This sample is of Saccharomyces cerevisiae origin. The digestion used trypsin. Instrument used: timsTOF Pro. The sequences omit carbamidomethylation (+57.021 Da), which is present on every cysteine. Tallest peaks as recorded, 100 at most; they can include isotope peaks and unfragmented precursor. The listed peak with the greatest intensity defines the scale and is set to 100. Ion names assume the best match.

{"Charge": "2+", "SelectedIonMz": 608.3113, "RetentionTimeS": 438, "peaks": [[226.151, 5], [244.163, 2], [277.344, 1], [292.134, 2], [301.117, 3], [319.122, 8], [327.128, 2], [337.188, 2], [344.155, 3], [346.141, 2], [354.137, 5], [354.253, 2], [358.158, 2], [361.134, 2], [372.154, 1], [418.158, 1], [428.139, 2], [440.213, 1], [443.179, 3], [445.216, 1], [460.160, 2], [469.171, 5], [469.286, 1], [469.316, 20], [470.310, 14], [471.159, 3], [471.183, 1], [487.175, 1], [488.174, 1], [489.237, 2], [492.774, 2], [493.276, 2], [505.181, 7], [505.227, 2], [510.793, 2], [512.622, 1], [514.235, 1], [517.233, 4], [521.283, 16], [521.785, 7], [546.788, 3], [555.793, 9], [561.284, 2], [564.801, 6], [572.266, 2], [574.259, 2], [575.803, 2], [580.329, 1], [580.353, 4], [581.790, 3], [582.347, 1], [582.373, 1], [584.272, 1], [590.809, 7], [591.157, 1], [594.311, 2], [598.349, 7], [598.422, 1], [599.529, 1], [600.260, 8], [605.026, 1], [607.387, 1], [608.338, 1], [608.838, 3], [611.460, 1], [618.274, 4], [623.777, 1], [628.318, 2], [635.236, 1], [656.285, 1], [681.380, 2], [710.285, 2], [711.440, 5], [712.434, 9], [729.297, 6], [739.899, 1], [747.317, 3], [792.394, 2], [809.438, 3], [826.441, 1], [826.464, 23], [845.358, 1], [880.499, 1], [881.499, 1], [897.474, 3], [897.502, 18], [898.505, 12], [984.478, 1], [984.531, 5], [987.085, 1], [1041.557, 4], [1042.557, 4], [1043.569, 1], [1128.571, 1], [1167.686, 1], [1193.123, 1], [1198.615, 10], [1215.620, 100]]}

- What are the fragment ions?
  244.163 (y2 +PK) | 469.316 (y4 +PK) | 598.349 (y5 +E) | 711.440 (y6 +L) | 826.464 (y7 +D) | 897.502 (y8 +A) | 984.531 (y9 +S) | 492.774 (y9 2+) | 1041.557 (y10 +G) | 521.283 (y10 2+) | 1128.571 (y11 +S) | 564.801 (y11 2+) | 319.122 (b4) | 505.181 (b6 +AD) | 618.274 (b7 +L) | 747.317 (b8 +E) | 354.253 (y3-H2O) | 580.353 (y5-H2O) | 809.438 (y7-NH3) | 555.793 (y11-H2O 2+) | 301.117 (b4-H2O) | 372.154 (b5-H2O) | 487.175 (b6-H2O) | 600.260 (b7-H2O) | 729.297 (b8-H2O) | 1215.620 (parent) | 358.158 (DLE internal) | 488.174 (b6-H2O M+1) | 493.276 (y9 2+ M+1) | 521.785 (y10 2+ M+1) | 898.505 (y8 M+1) | 1042.557 (y10 M+1) | 1043.569 (y10 M+2)

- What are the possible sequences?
  1) SSGSADLEPKPK | 99%

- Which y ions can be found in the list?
  y2, y4, y5, y6, y7, y8, y9, y10 and y11.